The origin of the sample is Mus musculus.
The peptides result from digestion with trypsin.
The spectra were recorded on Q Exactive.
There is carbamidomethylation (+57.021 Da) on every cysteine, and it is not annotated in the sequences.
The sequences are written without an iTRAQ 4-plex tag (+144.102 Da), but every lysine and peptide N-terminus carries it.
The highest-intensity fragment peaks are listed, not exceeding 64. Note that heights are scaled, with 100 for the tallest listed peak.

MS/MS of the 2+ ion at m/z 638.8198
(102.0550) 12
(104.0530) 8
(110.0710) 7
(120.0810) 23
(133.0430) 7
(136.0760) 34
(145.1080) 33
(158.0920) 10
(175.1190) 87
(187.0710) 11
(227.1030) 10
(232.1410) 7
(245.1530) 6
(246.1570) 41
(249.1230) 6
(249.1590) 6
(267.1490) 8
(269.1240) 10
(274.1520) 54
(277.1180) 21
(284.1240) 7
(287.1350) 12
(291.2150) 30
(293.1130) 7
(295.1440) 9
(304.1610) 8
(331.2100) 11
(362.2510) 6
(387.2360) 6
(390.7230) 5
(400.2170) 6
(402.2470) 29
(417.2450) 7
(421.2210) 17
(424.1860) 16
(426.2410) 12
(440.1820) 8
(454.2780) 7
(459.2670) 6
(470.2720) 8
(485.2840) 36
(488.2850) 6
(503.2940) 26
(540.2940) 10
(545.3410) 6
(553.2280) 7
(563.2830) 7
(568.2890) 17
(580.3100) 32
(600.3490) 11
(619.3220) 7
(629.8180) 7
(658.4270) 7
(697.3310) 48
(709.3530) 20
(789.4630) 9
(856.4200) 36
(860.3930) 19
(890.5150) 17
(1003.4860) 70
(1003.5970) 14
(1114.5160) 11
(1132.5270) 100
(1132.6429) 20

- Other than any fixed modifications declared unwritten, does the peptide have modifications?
  Nope.

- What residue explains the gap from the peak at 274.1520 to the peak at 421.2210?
  Delta = 147.0690; match: phenylalanine (F) (residue mass 147.0684).

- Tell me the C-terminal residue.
  R (arginine).

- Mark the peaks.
  175.1190 = y1+ | 304.1610 = y2+ | 417.2450 = y3+ | 580.3100 = y4+ | 709.3530 = y5+ | 856.4200 = y6+ | 1003.4860 = y7+ | 274.1520 = b1+ | 421.2210 = b2+ | 568.2890 = b3+ | 697.3310 = b4+ | 860.3930 = b5+ | 158.0920 = y1-NH3+ | 287.1350 = y2-NH3+ | 400.2170 = y3-NH3+ | 563.2830 = y4-NH3+ | 246.1570 = a1+ | 540.2940 = a3+ | 629.8180 = precursor-H2O++ | 249.1230 = internal FE-CO | 267.1490 = internal FF-CO | 277.1180 = internal FE | 293.1130 = internal EY | 295.1440 = internal FF | 424.1860 = internal FFE | 440.1820 = internal FEY | 102.0550 = imm E | 120.0810 = imm F | 136.0760 = imm Y | 145.1080 = cleaved tag

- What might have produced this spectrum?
  EFFEYIER
Chance of being right: 0.99

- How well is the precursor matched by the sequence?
  Referenced to the computed m/z of 638.8201, the error is -0.5 ppm.

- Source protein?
  Dynein, axonemal, heavy chain 10 (Dnah10, D3YYQ8), residues 932 to 939.

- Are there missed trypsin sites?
  Missed sites: 0.